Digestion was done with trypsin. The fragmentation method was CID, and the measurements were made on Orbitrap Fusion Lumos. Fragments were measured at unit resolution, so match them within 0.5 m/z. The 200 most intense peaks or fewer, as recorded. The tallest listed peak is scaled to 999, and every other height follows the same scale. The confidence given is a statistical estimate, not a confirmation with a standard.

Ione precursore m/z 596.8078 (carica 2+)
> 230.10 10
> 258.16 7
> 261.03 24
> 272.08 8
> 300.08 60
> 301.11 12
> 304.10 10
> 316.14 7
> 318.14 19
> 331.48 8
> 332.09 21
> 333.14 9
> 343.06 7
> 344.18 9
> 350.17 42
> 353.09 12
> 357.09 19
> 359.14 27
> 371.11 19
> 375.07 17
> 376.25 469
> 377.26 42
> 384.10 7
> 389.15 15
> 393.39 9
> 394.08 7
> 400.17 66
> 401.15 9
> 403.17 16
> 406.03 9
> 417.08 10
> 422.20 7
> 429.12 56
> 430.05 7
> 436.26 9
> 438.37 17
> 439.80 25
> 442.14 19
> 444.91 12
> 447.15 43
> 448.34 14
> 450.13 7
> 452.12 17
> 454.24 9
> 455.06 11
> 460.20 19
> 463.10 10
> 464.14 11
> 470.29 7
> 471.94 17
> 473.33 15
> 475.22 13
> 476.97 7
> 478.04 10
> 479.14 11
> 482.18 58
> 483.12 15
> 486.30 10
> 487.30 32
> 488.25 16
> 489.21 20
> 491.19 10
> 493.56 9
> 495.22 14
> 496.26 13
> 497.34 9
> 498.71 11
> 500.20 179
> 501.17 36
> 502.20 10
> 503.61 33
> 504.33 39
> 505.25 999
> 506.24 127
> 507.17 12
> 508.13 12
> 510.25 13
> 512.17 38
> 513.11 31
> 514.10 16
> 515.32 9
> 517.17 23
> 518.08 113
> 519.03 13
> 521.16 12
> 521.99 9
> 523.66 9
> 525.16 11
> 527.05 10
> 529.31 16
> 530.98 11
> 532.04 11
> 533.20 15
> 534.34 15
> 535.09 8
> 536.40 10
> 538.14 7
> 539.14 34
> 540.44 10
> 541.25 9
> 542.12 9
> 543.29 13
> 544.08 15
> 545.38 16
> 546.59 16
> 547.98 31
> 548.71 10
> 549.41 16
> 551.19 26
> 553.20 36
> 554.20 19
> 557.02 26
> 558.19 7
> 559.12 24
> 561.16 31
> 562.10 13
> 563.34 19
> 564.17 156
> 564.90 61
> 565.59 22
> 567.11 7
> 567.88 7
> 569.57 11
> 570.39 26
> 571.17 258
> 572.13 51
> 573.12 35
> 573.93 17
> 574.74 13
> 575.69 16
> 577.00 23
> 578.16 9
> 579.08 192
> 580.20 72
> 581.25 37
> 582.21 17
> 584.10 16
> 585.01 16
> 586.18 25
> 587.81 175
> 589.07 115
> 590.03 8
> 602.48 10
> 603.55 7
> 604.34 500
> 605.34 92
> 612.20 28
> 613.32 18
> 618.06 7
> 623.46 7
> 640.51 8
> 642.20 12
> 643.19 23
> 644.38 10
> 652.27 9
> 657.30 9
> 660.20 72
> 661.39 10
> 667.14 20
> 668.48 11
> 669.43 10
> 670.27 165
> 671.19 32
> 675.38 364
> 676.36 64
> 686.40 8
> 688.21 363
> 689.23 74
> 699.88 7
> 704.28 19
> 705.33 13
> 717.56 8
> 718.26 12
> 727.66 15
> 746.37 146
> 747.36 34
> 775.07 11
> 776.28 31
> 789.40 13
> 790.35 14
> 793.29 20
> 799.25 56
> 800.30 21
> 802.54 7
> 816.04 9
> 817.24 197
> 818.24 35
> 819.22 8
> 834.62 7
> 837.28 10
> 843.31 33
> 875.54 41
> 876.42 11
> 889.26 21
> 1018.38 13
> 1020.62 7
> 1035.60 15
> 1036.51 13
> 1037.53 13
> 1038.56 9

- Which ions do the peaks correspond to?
  376.25 y_1; 505.25 y_2; 604.34 y_3; 675.38 y_4; 746.37 y_5; 447.15 b_4; 518.08 b_5; 589.07 b_6; 688.21 b_7; 817.24 b_8; 359.14 y_1-17; 487.30 y_2-18; 300.08 b_3-18; 500.20 b_5-18; 571.17 b_6-18; 670.27 b_7-18; 799.25 b_8-18; 561.16 a_6; 660.20 a_7; 587.81 p-18^2+; 377.26 y_1 M+1; 448.34 b_4 M+1; 501.17 b_5-18 M+1; 506.24 y_2 M+1; 519.03 b_5 M+1; 572.13 b_6-18 M+1; 590.03 b_6 M+1; 605.34 y_3 M+1; 671.19 b_7-18 M+1; 676.36 y_4 M+1; 689.23 b_7 M+1; 747.36 y_5 M+1; 800.30 b_8-18 M+1; 818.24 b_8 M+1

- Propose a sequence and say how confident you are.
  EGMEAAVEK(+229.16), confident, 99%